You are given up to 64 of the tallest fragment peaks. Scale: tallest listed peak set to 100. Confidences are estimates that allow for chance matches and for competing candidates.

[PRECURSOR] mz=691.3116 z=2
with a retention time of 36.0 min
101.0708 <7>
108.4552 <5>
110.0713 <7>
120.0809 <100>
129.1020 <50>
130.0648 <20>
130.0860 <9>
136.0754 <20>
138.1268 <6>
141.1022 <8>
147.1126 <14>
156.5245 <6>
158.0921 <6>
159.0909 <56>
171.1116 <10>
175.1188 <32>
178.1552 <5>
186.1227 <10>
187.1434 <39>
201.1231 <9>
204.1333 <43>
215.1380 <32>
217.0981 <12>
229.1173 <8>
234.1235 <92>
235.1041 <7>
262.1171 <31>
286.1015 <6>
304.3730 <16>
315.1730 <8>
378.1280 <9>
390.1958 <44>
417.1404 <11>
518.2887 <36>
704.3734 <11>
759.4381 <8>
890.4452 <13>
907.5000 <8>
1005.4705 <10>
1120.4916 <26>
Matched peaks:
147.1126,y1 +K
204.1333,y2 +G
390.1958,y4 +GE
518.2887,y5 +K
704.3734,y6 +W
890.4452,y7 +W
1005.4705,y8 +D
1120.4916,y9 +D
262.1171,b2 +NF
129.1020,y1-H2O
130.0860,y1-NH3
186.1227,y2-H2O
234.1235,a2
378.1280,int. FDD
417.1404,int. DDW
120.0809,immonium F
159.0909,immonium W
Suggested sequence: NFDDWWKGEGK - almost certain, 99%
PTMs: none | Elemental formula: C64H84N16O19 | Mass error: -0.9 ppm | Matched intensity: 66% | Backbone bonds with an ion: 8 of 10 | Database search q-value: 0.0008 | Precursor neutral mass: 1380.609 Da

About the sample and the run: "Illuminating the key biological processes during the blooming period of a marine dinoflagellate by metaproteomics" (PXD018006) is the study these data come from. Species: Prorocentrum donghaiense. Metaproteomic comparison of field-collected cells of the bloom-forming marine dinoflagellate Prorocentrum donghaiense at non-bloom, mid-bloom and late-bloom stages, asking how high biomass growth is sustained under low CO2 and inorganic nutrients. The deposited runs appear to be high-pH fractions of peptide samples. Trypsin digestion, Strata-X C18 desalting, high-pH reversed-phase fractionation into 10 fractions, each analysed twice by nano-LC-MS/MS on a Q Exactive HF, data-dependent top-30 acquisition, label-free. Sample details: material: cells (field phytoplankton); setting: coastal sea, dinoflagellate bloom area; extract: tryptic peptides, high-pH reversed-phase fraction. Proteins were subjected to digestion with trypsin. The peptide ions were fragmented by HCD; the mass spectrometer was Q Exactive HF.